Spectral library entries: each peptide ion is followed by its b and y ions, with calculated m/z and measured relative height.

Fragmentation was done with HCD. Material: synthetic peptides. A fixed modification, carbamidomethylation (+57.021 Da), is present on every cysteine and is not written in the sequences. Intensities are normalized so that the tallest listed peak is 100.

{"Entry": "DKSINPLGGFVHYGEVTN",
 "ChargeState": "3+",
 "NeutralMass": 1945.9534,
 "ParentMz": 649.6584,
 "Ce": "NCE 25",
 "mass": [133.061, 234.108, 244.129, 279.648, 328.174, 331.161, 333.177, 384.716, 413.227, 441.738, 444.245, 459.719, 515.272, 533.254, 558.288, 564.806, 633.336, 655.341, 682.304, 695.344, 714.867, 743.378, 752.365, 768.425, 807.899, 808.907, 819.363, 825.446, 852.423, 857.433, 882.468, 907.957, 918.432, 1065.500, 1122.521, 1128.605, 1179.543, 1265.664],
 "intensity": [100, 54, 3, 2, 13, 1, 3, 3, 1, 1, 3, 1, 1, 1, 20, 1, 4, 5, 1, 1, 4, 3, 1, 3, 41, 9, 1, 2, 1, 68, 2, 60, 2, 1, 1, 2, 6, 1],
 "ann": ["y1", "y2", "b2", "b5 2+", "b6 2+", "b3", "y3", "b7 2+", "b8 2+", "b9 2+", "b4", "y8 2+", "b10 2+", "y9 2+", "b5", "b11 2+", "b12 2+", "b6", "y6", "y13 2+", "b13 2+", "b14 2+", "y14 2+", "b7", "b15 2+", "y15 2+", "y7", "b8", "y16 2+", "b16 2+", "b9", "b17 2+", "y8", "y9", "y10", "b11", "y11", "b12"]}

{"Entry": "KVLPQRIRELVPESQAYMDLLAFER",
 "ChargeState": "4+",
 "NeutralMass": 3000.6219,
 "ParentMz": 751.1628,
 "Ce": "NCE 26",
 "mass": [175.119, 304.162, 451.230, 520.319, 522.267, 579.287, 592.016, 615.695, 635.351, 666.927, 670.049, 713.730, 748.435, 752.072, 779.975, 789.767, 823.491, 827.461, 863.462, 887.520, 923.039, 925.493, 994.503, 1004.571, 1070.091, 1127.604, 1157.566, 1184.146, 1228.603],
 "intensity": [13, 5, 33, 6, 71, 6, 22, 39, 55, 12, 14, 5, 23, 47, 10, 15, 13, 10, 52, 28, 100, 25, 33, 39, 5, 31, 15, 11, 5],
 "ann": ["y1", "y2", "y3", "b13 3+", "y4", "y9 2+", "b15 3+", "b16 3+", "y5", "b11 2+", "b17 3+", "b18 3+", "y6", "b19 3+", "b13 2+", "b20 3+", "b14 2+", "b21 3+", "y7", "b15 2+", "b16 2+", "y23 3+", "y8", "b17 2+", "b18 2+", "b19 2+", "y9", "b20 2+", "y10"]}

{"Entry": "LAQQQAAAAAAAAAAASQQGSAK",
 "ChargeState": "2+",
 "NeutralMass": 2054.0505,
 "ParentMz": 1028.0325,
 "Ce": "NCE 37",
 "mass": [147.113, 185.128, 218.150, 305.182, 313.187, 362.203, 441.246, 490.262, 495.254, 566.291, 569.304, 618.321, 640.341, 705.353, 711.378, 776.390, 782.416, 847.427, 853.453, 918.464, 924.490, 971.490, 989.501, 1060.538, 1131.575, 1202.612, 1273.650, 1344.687, 1415.724, 1486.761],
 "intensity": [14, 33, 9, 13, 54, 51, 28, 50, 16, 8, 71, 30, 46, 100, 21, 72, 20, 61, 9, 57, 9, 5, 46, 47, 48, 48, 43, 31, 28, 15],
 "ann": ["y1", "b2", "y2", "y3", "b3", "y4", "b4", "y5", "y11 2+", "y13 2+", "b5", "y6", "b6", "y7", "b7", "y8", "b8", "y9", "b9", "y10", "b10", "y22 2+", "y11", "y12", "y13", "y14", "y15", "y16", "y17", "y18"]}

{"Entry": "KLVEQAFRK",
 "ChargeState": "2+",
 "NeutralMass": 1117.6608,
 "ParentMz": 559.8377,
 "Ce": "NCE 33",
 "mass": [147.113, 242.186, 303.214, 341.255, 450.282, 470.297, 486.785, 495.790],
 "intensity": [100, 64, 28, 39, 35, 6, 12, 56],
 "ann": ["y1", "b2", "y2", "b3", "y3", "b4", "b8 2+", "y8 2+"]}

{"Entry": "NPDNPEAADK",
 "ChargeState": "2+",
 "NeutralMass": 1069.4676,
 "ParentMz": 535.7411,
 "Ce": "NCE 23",
 "mass": [147.113, 212.103, 262.140, 315.658, 327.130, 333.177, 372.680, 404.214, 430.193, 441.173, 478.720, 533.257, 538.226, 630.309, 667.268, 738.305, 744.352, 809.342, 859.379, 924.369, 956.432],
 "intensity": [4, 15, 8, 2, 6, 8, 1, 10, 2, 16, 100, 2, 1, 44, 2, 2, 24, 2, 18, 3, 2],
 "ann": ["y1", "b2", "y2", "y6 2+", "b3", "y3", "y7 2+", "y4", "y8 2+", "b4", "y9 2+", "y5", "b5", "y6", "b6", "b7", "y7", "b8", "y8", "b9", "y9"]}

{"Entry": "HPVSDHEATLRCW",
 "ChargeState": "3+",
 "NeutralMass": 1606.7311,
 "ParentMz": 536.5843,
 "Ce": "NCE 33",
 "mass": [205.097, 235.119, 268.627, 317.660, 334.187, 337.156, 365.128, 368.184, 401.678, 403.703, 437.196, 487.720, 521.229, 536.246, 536.753, 594.267, 622.313, 634.313, 637.783, 673.305, 687.317, 702.328, 735.361, 735.843, 802.348, 806.398, 873.385, 935.440, 1072.499, 1187.526, 1274.558, 1373.627],
 "intensity": [7, 49, 9, 1, 3, 99, 19, 2, 70, 1, 20, 5, 22, 69, 32, 8, 1, 30, 36, 17, 24, 2, 60, 100, 1, 99, 1, 48, 11, 4, 13, 1],
 "ann": ["y1", "b2", "b5 2+", "y4 2+", "b3", "b6 2+", "y2", "y5 2+", "b7 2+", "y6 2+", "b8 2+", "b9 2+", "y3", "b5", "y8 2+", "y9 2+", "b11 2+", "y4", "y10 2+", "b6", "y11 2+", "b12 2+", "y5", "y12 2+", "b7", "y6", "b8", "y7", "y8", "y9", "y10", "y11"]}

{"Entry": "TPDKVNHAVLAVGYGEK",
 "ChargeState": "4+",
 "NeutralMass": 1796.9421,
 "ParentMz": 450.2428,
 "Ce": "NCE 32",
 "mass": [147.113, 199.108, 248.624, 276.155, 277.134, 314.135, 321.507, 326.669, 333.177, 359.201, 396.704, 418.729, 432.222, 442.230, 468.263, 481.756, 489.265, 496.240, 503.782, 508.272, 538.298, 541.298, 553.262, 566.305, 573.817, 651.862, 652.330, 655.341, 723.367, 733.394, 792.400, 836.451, 863.437, 962.505],
 "intensity": [25, 10, 6, 7, 8, 3, 1, 2, 56, 4, 15, 9, 79, 2, 14, 76, 5, 24, 1, 2, 42, 1, 100, 2, 31, 1, 14, 2, 4, 1, 2, 1, 3, 3],
 "ann": ["y1", "b2", "y4 2+", "y2", "y5 2+", "b3", "b9 3+", "y6 2+", "y3", "b10 3+", "b7 2+", "y8 2+", "b8 2+", "b4", "y9 2+", "b9 2+", "b14 3+", "y4", "y10 2+", "b15 3+", "b10 2+", "b5", "y5", "y16 3+", "b11 2+", "b13 2+", "y6", "b6", "y7", "b14 2+", "b7", "y8", "b8", "b9"]}

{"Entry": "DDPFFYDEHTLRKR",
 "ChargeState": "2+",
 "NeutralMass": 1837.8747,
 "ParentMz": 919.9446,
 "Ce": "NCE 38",
 "mass": [175.119, 231.061, 303.214, 328.114, 470.278, 475.182, 572.399, 622.251, 673.447, 682.857, 756.391, 804.918, 810.506, 862.431, 939.548, 1054.575, 1217.639],
 "intensity": [61, 9, 15, 38, 63, 9, 4, 6, 6, 13, 10, 100, 10, 6, 14, 7, 6],
 "ann": ["y1", "b2", "y2", "b3", "y7 2+", "b4", "y4", "b5", "y5", "y10 2+", "y11 2+", "y12 2+", "y6", "y13 2+", "y7", "y8", "y9"]}